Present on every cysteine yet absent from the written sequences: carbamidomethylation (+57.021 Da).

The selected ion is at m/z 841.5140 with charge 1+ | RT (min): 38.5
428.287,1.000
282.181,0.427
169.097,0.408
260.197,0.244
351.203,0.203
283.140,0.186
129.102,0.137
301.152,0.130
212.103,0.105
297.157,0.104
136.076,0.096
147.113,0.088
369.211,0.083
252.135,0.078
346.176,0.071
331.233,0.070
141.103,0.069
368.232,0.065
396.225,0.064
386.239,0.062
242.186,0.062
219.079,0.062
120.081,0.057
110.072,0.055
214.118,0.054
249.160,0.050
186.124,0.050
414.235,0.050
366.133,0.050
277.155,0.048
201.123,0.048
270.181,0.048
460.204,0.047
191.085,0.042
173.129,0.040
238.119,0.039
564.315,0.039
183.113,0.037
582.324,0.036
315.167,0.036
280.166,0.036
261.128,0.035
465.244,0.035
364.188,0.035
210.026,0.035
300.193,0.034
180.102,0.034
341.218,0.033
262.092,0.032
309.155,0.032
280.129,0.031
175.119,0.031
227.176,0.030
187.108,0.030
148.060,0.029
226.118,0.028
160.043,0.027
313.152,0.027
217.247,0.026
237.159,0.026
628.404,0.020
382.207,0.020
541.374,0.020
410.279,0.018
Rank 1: GGVSLPALK
P(correct): 0.99
Lower-ranked matches: none found
Modifications: none
Formula: C38H68N10O11
Precursor error: -0.2 ppm
Intensity explained: 54%
Measured neutral mass: 840.507 Da
Ion assignments:
y1-H2O 129.102
y1 147.113
a3 186.124
b3 214.118
y2-H2O 242.186
y2 260.197
internal LPA 282.181
b4-H2O 283.140
internal VSL 300.193
b4 301.152
y3 331.233
internal SLPA 369.211
a5 386.239
b5-H2O 396.225
y4-H2O 410.279
b5 414.235
y4 428.287
y5 541.374
b7-H2O 564.315
b7 582.324
y6 628.404

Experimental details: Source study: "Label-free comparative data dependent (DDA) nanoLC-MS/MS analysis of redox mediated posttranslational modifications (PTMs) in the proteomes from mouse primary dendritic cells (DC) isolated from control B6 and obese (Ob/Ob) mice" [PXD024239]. The biological material was derived from Mus musculus. The study asks whether obesity and type 2 diabetes-like metabolic conditions increase glycation, glycoxidation and carbonylation of proteins in antigen presenting cells. Dendritic cells were isolated from leptin-deficient Ob/Ob mice and age-matched C57BL/6 controls in biological triplicates, and label-free bottom-up proteomics mapped redox-mediated post-translational modifications. Digestion enzyme: trypsin. Which instrument? Q Exactive HF.